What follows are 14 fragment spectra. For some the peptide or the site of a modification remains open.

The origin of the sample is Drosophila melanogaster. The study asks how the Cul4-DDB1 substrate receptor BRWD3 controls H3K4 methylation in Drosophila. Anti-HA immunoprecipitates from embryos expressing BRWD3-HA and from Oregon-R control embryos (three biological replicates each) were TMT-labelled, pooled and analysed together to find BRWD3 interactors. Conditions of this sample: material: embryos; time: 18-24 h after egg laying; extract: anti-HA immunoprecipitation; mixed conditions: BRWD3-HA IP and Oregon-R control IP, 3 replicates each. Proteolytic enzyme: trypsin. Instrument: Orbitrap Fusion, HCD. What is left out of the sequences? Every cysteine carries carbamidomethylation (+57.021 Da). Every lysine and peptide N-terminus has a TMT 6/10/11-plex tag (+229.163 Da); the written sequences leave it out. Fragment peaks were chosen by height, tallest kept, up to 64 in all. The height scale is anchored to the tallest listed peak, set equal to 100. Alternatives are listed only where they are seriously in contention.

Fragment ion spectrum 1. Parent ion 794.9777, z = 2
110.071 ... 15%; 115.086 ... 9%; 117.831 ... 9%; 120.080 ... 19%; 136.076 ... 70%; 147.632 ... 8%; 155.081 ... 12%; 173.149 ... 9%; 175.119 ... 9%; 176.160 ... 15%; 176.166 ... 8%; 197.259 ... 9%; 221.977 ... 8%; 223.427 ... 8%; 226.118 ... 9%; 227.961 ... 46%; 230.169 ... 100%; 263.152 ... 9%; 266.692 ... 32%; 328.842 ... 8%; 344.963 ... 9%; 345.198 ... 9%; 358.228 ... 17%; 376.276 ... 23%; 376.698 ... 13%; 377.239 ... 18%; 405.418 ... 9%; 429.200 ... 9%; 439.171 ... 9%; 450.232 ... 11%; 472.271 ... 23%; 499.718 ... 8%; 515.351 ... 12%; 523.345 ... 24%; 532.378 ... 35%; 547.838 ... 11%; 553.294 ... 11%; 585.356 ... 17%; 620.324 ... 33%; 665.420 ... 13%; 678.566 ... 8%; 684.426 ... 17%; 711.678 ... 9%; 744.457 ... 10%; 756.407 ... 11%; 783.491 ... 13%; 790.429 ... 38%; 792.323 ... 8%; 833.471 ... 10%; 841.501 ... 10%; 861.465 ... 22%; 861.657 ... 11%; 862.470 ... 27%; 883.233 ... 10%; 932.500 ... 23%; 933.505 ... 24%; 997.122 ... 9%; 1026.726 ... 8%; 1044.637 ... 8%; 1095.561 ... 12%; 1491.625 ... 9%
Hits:
1. QNLVVMLEGK (moderate, 75%)
Marked peaks: {"230.17": "whole tag", "358.23": "b1", "376.28": "y1", "472.27": "b2", "585.36": "b3", "684.43": "b4", "783.49": "b5"}

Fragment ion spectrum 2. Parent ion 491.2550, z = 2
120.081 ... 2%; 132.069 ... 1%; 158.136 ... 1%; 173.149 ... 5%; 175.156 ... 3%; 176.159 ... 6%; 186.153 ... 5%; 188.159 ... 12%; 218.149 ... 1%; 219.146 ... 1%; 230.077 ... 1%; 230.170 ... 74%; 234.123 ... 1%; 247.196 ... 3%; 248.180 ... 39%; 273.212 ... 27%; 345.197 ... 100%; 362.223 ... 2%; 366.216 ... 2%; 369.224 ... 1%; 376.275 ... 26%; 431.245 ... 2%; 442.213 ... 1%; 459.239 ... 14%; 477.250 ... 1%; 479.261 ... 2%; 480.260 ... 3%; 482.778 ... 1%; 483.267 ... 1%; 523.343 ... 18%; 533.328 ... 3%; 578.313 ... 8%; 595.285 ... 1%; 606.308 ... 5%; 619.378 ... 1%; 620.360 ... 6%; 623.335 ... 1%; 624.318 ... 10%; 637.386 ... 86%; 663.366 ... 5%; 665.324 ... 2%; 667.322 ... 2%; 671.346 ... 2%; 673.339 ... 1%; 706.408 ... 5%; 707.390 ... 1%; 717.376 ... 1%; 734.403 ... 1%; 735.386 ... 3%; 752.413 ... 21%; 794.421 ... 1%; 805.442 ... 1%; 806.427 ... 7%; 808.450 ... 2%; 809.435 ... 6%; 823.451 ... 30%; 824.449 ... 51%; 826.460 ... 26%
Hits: unassigned

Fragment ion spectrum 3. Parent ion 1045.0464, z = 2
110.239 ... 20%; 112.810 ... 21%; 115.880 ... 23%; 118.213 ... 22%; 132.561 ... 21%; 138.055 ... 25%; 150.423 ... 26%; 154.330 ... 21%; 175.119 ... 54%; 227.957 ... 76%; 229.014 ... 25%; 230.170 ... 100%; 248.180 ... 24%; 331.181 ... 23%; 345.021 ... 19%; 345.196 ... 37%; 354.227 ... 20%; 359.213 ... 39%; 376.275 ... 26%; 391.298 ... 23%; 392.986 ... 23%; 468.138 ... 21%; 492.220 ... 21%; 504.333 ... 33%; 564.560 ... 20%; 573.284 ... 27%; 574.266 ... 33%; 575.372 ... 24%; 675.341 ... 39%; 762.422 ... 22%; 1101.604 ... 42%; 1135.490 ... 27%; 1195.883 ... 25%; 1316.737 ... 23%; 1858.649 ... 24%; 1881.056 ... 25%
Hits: unknown

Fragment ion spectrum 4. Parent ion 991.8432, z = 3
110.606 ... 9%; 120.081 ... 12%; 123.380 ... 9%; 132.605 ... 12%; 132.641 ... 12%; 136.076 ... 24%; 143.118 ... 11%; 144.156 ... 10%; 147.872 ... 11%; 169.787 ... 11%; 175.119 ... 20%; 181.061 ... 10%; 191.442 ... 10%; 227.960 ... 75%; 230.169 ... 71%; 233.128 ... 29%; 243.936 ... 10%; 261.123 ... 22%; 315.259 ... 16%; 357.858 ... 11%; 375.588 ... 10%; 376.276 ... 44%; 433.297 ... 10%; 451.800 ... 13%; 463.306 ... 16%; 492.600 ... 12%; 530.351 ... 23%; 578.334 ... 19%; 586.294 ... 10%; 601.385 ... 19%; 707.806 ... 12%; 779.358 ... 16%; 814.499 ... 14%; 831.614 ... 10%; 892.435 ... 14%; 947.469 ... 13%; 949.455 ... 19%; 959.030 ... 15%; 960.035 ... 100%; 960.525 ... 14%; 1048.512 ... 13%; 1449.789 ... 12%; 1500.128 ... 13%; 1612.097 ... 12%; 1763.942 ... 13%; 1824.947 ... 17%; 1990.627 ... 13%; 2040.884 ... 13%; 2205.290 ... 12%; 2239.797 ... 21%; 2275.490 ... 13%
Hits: no confident match

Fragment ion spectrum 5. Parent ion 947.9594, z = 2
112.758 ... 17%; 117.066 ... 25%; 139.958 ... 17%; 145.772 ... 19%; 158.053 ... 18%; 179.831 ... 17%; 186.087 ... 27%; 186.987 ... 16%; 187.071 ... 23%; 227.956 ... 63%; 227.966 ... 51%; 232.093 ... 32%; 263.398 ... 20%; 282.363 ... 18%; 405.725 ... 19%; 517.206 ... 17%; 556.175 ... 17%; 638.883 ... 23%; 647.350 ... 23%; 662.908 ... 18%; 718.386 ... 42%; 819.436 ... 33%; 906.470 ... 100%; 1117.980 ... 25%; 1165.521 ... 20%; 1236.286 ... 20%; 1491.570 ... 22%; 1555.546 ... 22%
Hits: unassigned

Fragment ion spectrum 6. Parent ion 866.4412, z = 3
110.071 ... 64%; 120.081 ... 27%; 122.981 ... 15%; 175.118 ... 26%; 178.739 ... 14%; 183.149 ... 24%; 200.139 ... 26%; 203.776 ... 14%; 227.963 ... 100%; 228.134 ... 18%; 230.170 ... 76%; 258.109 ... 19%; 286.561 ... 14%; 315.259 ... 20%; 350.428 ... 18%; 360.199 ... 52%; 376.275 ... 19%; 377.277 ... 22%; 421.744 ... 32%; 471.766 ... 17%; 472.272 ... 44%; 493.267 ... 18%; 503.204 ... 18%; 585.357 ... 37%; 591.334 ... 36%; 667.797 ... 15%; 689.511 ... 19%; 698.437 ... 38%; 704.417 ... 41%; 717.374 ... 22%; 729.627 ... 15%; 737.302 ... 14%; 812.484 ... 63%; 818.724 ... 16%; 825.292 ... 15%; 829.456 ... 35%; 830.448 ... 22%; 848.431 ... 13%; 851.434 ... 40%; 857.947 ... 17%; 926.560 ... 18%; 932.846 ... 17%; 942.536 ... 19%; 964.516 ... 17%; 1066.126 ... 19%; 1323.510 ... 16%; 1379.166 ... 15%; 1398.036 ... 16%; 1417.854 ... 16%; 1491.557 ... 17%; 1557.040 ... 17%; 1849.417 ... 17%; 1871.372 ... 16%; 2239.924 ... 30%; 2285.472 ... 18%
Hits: unknown

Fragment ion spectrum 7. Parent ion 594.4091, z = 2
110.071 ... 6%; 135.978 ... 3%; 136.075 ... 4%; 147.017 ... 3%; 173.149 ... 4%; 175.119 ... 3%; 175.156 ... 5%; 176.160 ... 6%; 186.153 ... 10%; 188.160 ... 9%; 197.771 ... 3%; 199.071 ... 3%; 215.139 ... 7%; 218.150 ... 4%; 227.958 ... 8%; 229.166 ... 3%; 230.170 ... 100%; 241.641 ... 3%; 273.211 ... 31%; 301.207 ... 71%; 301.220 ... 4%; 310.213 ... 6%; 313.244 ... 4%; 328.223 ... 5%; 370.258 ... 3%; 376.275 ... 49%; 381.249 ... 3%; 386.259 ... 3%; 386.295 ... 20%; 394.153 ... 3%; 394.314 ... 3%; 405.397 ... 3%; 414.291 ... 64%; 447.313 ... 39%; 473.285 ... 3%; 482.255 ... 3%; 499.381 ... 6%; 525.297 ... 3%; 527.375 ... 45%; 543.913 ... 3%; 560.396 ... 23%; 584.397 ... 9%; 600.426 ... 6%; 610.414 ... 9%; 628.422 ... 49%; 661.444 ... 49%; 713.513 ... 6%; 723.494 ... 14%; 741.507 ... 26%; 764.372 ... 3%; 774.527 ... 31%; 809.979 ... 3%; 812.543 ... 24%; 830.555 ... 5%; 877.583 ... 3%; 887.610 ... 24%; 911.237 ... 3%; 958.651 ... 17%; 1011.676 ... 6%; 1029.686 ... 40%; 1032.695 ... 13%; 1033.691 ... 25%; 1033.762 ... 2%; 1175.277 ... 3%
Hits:
1. ALLTLAK (strong, 95%)
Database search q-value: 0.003
Order not fixed by the main ion series: none
Marked peaks: {"215.14": "internal-LT", "230.17": "whole tag", "273.21": "a1", "301.21": "b1", "310.21": "internal-LLT-H2O", "328.22": "internal-LLT", "376.28": "y1", "386.30": "a2", "414.29": "b2", "447.31": "y2", "499.38": "a3", "527.38": "b3", "560.40": "y3", "600.43": "a4", "610.41": "b4-H2O", "628.42": "b4", "661.44": "y4", "713.51": "a5", "723.49": "b5-H2O", "741.51": "b5", "774.53": "y5", "812.54": "b6", "887.61": "y6"}

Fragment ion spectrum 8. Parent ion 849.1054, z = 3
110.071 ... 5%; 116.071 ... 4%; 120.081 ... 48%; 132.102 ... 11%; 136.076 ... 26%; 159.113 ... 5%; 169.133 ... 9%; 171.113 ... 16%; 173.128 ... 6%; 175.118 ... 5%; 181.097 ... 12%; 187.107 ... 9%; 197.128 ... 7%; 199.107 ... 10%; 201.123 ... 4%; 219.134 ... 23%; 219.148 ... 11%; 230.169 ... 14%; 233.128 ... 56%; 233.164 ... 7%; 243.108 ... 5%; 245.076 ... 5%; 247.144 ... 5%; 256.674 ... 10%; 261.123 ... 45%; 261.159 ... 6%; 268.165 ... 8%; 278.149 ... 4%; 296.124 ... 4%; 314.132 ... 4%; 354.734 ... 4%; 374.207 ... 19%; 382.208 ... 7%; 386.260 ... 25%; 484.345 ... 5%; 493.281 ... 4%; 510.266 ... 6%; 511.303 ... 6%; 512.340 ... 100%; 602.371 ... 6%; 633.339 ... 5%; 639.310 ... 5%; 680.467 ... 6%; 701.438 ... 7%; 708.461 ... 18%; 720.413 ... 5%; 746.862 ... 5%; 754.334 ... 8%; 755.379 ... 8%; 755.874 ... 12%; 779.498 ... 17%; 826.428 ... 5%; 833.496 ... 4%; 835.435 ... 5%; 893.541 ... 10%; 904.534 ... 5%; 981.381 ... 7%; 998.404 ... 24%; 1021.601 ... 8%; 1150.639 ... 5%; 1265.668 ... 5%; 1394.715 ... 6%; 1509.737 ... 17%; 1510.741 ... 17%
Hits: no peptide assigned

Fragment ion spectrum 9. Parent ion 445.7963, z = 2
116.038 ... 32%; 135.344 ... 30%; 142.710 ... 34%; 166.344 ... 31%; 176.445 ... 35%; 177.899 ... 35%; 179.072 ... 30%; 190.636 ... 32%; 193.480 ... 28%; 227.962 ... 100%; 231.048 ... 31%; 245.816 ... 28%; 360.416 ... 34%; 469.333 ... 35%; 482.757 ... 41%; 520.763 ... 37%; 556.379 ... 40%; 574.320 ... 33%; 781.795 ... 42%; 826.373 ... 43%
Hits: not identified

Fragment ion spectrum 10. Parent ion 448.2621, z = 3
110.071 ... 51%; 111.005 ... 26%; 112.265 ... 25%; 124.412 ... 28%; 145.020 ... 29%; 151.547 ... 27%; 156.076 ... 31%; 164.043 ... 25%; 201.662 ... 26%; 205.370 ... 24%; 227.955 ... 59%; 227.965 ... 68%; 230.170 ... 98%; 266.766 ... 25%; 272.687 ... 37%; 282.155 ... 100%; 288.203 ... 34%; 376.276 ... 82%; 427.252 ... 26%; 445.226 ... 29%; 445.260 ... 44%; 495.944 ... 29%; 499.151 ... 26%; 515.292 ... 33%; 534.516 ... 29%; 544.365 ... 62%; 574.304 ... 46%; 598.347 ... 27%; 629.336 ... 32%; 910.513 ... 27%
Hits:
1. QSEQPPAK (weak, 40%)
Marked peaks: {"230.17": "whole tag", "272.69": "y3²⁺", "376.28": "y1", "427.25": "b2-H2O", "445.26": "b2", "544.37": "y3", "574.30": "b3"}

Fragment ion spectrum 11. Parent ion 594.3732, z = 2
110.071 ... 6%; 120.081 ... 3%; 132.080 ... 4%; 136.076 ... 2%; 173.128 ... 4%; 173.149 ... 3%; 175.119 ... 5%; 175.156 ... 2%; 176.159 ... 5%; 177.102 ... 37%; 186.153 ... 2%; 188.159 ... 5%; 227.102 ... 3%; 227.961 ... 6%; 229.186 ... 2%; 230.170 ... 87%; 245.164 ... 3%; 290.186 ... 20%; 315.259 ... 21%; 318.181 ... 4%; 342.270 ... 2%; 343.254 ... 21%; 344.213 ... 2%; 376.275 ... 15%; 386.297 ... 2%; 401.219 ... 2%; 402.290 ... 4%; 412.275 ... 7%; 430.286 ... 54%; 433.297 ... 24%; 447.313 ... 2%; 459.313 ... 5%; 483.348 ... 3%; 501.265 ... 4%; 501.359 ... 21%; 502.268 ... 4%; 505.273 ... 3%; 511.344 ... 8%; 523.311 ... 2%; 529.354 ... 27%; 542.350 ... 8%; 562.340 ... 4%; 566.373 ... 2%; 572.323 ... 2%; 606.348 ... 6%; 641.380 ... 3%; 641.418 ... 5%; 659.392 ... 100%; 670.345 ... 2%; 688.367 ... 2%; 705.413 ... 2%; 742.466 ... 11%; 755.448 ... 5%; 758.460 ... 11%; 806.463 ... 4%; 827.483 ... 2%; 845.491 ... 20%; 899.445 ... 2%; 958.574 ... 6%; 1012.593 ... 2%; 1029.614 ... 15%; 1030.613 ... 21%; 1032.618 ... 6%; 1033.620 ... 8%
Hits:
1. ISVPEGK (strong, 95%)
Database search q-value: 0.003
Species: Drosophila melanogaster
Order not fixed by the main ion series: none
Marked peaks: {"227.10": "internal-PE", "230.17": "whole tag", "315.26": "a1", "343.25": "b1", "376.28": "y1", "402.29": "a2", "412.28": "b2-H2O", "430.29": "b2", "433.30": "y2", "501.36": "a3", "511.34": "b3-H2O", "529.35": "b3", "562.34": "y3", "641.38": "y4-H2O", "659.39": "y4", "755.45": "b5", "758.46": "y5", "827.48": "y6-H2O", "845.49": "y6"}

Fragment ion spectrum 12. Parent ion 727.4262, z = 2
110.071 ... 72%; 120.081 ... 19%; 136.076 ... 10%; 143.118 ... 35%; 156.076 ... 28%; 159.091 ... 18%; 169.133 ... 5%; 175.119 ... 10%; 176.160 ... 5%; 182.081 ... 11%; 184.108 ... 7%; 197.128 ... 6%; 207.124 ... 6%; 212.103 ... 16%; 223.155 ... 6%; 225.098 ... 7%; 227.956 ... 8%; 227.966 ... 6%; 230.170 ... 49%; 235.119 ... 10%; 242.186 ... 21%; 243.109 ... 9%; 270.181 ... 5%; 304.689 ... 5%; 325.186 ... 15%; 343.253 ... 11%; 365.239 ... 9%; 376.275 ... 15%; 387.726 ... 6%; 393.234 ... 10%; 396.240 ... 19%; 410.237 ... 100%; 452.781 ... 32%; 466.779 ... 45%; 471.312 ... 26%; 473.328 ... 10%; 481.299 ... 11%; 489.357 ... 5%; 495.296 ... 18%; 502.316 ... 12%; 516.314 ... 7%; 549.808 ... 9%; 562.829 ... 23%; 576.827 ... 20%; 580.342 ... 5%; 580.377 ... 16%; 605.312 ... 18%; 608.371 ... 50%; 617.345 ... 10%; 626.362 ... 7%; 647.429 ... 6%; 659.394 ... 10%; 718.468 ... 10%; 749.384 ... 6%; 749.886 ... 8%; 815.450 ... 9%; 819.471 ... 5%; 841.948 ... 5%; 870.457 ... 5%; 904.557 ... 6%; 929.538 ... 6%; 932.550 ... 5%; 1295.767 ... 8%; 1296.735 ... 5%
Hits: not identified

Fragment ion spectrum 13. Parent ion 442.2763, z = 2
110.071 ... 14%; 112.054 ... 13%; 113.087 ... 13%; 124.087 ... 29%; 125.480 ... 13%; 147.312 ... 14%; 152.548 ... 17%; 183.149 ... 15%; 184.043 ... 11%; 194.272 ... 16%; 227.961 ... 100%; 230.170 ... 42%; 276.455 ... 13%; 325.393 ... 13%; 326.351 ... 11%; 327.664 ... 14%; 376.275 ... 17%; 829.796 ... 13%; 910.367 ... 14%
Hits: unknown

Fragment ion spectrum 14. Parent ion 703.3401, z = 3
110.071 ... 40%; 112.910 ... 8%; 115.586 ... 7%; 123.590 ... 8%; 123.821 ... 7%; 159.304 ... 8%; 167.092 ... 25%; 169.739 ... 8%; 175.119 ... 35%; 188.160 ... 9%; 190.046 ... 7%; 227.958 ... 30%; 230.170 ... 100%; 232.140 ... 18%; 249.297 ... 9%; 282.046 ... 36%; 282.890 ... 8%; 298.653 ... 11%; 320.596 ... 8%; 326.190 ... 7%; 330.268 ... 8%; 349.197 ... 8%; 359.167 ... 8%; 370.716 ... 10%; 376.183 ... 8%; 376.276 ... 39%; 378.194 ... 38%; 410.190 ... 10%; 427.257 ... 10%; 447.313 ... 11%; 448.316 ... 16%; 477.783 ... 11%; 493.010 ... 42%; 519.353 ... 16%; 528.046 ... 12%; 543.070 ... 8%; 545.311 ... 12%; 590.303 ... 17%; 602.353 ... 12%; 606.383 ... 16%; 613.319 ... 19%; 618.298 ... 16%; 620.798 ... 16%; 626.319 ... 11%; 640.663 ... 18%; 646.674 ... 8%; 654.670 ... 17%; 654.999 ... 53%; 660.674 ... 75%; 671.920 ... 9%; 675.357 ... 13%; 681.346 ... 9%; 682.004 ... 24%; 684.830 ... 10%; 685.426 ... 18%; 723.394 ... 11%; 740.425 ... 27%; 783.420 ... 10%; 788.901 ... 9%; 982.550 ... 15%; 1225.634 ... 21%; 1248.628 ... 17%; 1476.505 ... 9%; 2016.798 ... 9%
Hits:
1. ARPADIEQDM(+15.99)REM(+15.99)ER (weak, 60%)
Marked peaks: {"175.12": "y1", "230.17": "whole tag", "370.72": "b5²⁺", "427.26": "b6²⁺", "613.32": "b9²⁺", "682.00": "p-CH4SO³⁺", "723.39": "b5-NH3", "740.43": "b5", "982.55": "b7", "1225.63": "b9"}